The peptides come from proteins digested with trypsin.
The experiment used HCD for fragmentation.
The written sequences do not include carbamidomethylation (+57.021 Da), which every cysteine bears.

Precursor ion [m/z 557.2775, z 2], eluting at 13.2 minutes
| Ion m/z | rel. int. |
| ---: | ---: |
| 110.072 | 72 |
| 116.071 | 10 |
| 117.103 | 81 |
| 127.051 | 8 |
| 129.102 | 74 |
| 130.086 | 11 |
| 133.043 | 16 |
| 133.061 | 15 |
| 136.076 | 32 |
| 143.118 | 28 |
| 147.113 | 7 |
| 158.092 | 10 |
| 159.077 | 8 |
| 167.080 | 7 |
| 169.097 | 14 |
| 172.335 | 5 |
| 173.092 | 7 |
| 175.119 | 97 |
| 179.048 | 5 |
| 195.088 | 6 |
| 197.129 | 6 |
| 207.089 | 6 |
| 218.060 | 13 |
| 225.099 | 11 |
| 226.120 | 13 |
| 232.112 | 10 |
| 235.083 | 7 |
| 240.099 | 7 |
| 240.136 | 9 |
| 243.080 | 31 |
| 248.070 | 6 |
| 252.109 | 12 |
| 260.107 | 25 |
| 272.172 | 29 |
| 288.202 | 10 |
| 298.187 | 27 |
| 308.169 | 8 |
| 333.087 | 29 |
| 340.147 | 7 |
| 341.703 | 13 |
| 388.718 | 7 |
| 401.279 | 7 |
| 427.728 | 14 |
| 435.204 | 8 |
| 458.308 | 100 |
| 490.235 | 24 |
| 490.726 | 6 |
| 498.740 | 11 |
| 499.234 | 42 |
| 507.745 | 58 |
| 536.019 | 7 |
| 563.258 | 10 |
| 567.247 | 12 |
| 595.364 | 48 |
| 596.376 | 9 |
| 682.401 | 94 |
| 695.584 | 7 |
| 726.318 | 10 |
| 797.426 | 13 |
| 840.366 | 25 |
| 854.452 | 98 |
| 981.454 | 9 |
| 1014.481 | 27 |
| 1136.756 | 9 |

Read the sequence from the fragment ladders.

The precursor is at m/z 557.2775, its charge is 2+, and its neutral mass is 1112.540 Da.

In the y series, reading runs from the C-terminus and begins at water plus a proton (19.018):
y1 175.119: +156.101 = R
y2 288.202: +113.083 = L/I
y4 458.308: +170.106 = possibly A + V, or G + L/I (order not shown)
y5 595.364: +137.056 = H
y6 682.401: +87.037 = S
y7 797.426: +115.025 = tentatively D
y8 854.452: +57.026 = G
y9 1014.481: +160.029 = C(+57.02)
Beyond the last y ion, up to the whole peptide (MH+): 99.07 = V

Combined: VCG[115.025]SH[170.106]LR. These steps give only the mass of each gap. L = Leu or Ile.

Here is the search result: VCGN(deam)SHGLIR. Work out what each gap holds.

115.025: N(deam), 115.027 by calculation
170.106: GL, 170.106 by calculation
Calculated mass 1112.540 Da; observed 1112.540 Da.

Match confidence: high
Peak labels:
110.072 → imm(H)
133.043 → imm(C(cam))
158.092 → y1-NH3
175.119 → y1
195.088 → internal-HG
207.089 → internal-SH-H2O
218.060 → internal-CG
225.099 → internal-SH
232.112 → a2
260.107 → b2
288.202 → y2
298.187 → y5^2
308.169 → internal-HGL
333.087 → internal-CGN(deam)
341.703 → y6^2
427.728 → y8^2
458.308 → y4
498.740 → y9-H2O^2
499.234 → y9-NH3^2
507.745 → y9^2
595.364 → y5
682.401 → y6
797.426 → y7
854.452 → y8
1014.481 → y9